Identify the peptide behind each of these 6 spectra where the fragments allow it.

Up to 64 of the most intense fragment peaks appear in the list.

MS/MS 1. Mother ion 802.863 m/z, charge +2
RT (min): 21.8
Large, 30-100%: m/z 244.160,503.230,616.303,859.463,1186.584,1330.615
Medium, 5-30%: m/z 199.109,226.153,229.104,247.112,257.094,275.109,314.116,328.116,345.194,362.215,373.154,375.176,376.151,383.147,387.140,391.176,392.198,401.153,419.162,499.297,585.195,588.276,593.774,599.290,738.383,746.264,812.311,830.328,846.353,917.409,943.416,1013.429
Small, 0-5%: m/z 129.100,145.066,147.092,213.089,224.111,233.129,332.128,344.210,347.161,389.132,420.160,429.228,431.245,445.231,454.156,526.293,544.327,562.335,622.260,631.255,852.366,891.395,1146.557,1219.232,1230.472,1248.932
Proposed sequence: E[Methyl]MGSPDDPYNQIPK
Conf.: tentative, 40%
Not ruled out: anything else (tentative, 60%)
Observed mass: 1603.711 Da
Fragment ions: 129.100 -> y1-H2O+; 213.089 -> int(PD); 226.153 -> y2-H2O+; 244.160 -> y2+; 247.112 -> a2+; 257.094 -> b2-H2O+; 275.109 -> b2+; 314.116 -> b3-H2O+; 328.116 -> int(PDD); 332.128 -> b3+; 373.154 -> int(MGSP); 376.151 -> int(DPY); 401.153 -> b4-H2O+; 419.162 -> b4+; 420.160 -> b4+ M+1; 503.230 -> int(PYNQ); 593.774 -> y10++; 616.303 -> int(PYNQI); 631.255 -> b6+; 746.264 -> b7+; 859.463 -> y7+; 1186.584 -> y10+; 1230.472 -> b11-H2O+; 1330.615 -> y12+

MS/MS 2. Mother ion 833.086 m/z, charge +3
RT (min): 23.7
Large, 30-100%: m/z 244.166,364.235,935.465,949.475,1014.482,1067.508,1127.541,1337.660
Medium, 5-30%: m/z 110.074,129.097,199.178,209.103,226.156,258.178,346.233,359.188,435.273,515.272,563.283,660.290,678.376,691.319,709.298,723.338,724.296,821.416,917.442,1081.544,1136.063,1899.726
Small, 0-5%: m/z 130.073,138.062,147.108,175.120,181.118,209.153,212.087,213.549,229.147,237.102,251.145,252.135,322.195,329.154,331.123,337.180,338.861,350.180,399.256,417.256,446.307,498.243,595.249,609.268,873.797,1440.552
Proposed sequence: unknown
Observed mass: 2496.236 Da

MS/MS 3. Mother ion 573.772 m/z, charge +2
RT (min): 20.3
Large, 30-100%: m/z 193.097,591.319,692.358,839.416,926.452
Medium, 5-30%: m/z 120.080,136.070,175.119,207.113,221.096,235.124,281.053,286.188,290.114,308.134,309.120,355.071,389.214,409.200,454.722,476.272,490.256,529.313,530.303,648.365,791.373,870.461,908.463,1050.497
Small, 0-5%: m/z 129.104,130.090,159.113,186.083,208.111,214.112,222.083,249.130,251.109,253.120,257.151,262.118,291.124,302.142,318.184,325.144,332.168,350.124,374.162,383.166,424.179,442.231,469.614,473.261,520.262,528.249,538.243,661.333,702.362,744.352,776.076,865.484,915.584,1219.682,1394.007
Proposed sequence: GYSFTTTAE[Methyl]R
Conf.: good, 90%
Not ruled out: -
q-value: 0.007 | Observed mass: 1145.529 Da | Stretches of unproven order: G1-Y2
Fragment ions: 120.080 -> F immonium; 175.119 -> y1+; 193.097 -> a2+; 221.096 -> b2+; 290.114 -> b3-H2O+; 308.134 -> b3+; 318.184 -> y2+; 389.214 -> y3+; 454.722 -> y8-H2O++; 490.256 -> y4+; 538.243 -> b5-H2O+; 591.319 -> y5+; 692.358 -> y6+; 839.416 -> y7+; 908.463 -> y8-H2O+; 926.452 -> y8+

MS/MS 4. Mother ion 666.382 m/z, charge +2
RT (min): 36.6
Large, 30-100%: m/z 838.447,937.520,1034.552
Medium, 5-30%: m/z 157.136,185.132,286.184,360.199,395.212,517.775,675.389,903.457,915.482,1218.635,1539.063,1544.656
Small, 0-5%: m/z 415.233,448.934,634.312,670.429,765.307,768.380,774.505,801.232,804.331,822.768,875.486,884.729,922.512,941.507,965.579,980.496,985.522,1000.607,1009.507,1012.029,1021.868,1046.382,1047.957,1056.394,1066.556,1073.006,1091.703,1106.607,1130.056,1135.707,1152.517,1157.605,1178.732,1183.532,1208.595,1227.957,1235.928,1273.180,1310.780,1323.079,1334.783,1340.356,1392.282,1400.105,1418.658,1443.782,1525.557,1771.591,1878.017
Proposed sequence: IALPVYLFEPR[Methyl]
Conf.: fair, 70%
Not ruled out: IALPVYLFE[Methyl]PR (speculative, 20%)
The peaks do not settle the modification site.
Observed mass: 1330.749 Da
Fragment ions under the best match: 157.136 -> a2+; 185.132 -> b2+; 286.184 -> y2+; 360.199 -> int(PVY); 415.233 -> y3+; 517.775 -> y8++; 675.389 -> y5+; 838.447 -> y6+; 937.520 -> y7+; 1034.552 -> y8+

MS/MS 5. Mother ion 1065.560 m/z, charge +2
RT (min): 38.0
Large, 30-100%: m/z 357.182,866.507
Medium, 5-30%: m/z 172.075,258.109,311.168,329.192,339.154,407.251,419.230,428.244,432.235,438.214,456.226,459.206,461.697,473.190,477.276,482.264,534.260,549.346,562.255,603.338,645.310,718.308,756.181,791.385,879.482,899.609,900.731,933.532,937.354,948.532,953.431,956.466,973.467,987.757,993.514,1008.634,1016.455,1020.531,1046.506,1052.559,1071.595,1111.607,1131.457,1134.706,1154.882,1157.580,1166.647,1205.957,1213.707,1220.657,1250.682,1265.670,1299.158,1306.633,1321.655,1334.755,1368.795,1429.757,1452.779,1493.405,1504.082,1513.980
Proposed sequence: unknown
Observed mass: 2129.105 Da

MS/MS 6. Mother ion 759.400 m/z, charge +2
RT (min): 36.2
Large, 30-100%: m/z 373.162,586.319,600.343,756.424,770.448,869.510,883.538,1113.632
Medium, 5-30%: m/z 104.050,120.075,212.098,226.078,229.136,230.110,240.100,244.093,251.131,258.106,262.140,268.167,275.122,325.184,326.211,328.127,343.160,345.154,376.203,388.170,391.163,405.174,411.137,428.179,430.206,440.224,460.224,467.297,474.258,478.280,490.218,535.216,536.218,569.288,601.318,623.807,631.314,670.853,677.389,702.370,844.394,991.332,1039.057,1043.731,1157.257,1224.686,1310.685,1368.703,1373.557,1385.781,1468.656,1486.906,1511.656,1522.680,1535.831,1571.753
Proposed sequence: E[Methyl]NFMLIGLPNLDK
Conf.: good, 85%
Not ruled out: anything else (speculative, 15%)
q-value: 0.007 | Observed mass: 1516.785 Da | Stretches of unproven order: E1-N2, G7-L8, P9-L11, D12-K13
Fragment ions: 240.100 -> b2-H2O+; 258.106 -> b2+; 262.140 -> y2+; 268.167 -> int(GLP); 325.184 -> int(LPN); 343.160 -> int(NLD); 405.174 -> b3+; 536.218 -> b4+; 569.288 -> y5-NH3+; 586.319 -> y5+; 756.424 -> y7+; 869.510 -> y8+; 1113.632 -> y10+

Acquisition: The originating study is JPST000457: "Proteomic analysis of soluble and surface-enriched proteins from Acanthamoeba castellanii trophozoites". Trophozoite soluble and surface-enriched protein fractions separated by SDS-PAGE; excised bands in-gel digested; peptides analysed by nanoESI LC-MS/MS. Digest: trypsin.